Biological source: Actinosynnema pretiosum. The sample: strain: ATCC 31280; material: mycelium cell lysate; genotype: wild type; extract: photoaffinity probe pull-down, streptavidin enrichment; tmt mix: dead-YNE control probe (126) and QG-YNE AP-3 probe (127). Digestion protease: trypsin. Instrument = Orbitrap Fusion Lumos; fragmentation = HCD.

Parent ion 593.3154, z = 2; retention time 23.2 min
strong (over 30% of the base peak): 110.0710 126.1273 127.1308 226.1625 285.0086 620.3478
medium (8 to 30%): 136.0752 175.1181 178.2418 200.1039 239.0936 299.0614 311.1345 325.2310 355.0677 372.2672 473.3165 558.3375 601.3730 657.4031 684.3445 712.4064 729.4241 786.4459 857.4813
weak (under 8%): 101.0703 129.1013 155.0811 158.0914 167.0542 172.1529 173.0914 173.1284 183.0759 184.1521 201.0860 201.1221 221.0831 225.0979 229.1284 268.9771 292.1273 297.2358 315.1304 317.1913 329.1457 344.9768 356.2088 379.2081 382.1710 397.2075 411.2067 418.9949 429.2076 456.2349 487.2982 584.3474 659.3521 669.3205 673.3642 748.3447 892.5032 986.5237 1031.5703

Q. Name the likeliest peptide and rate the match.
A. EAQAEVAGIAAR (confidence 0.99)

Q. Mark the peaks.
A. {"immonium Q": 101.0703, "y1-NH3": 158.0914, "a2": 173.0914, "y1": 175.1181, "b2-H2O": 183.0759, "b2": 201.0860, "y2-NH3": 229.1284, "b3-H2O": 311.1345, "y3": 317.1913, "b3": 329.1457, "b4-H2O": 382.1710, "y5": 487.2982, "y6": 558.3375, "y7": 657.4031, "y8": 786.4459, "y9": 857.4813}

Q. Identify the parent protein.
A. Amidohydrolase family protein (KCV87_20860, A0AA45L359), residues 421 to 432.

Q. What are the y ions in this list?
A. y1, y3, y5, y6, y7, y8 and y9.

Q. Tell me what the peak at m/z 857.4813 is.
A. The ion observed at m/z 857.4813 is y9. It represents the last 9 residues (AEVAGIAAR), charge 1+.

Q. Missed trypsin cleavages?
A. Missed sites: 0.